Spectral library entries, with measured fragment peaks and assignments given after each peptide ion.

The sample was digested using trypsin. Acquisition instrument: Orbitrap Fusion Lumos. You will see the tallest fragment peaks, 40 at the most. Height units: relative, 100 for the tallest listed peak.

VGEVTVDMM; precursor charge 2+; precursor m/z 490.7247
104.053=28.3 (imm M)
120.081=81.3
133.032=10.9
136.076=7.5
143.118=35.9
150.058=34.6 (y1)
157.097=7.2 (b2)
171.113=9.7
175.119=13.0
183.113=10.5
200.139=14.1
201.123=13.2
217.097=10.0
219.080=13.0
223.108=17.5
228.134=21.3
230.077=20.0
235.108=30.4
247.075=7.3
262.119=6.8
263.103=100.0
272.172=8.1
281.099=9.4 (y2)
286.140=33.9 (b3)
316.150=11.6
343.162=31.5
349.152=8.5
353.145=8.3
359.136=6.2
369.177=13.5
377.146=52.9
385.208=8.8 (b4)
445.211=10.2
468.245=16.1 (b5-18)
472.219=19.2
581.287=36.7
583.277=6.6
696.315=65.4
729.447=10.8
809.396=53.3
Est. probability: 99%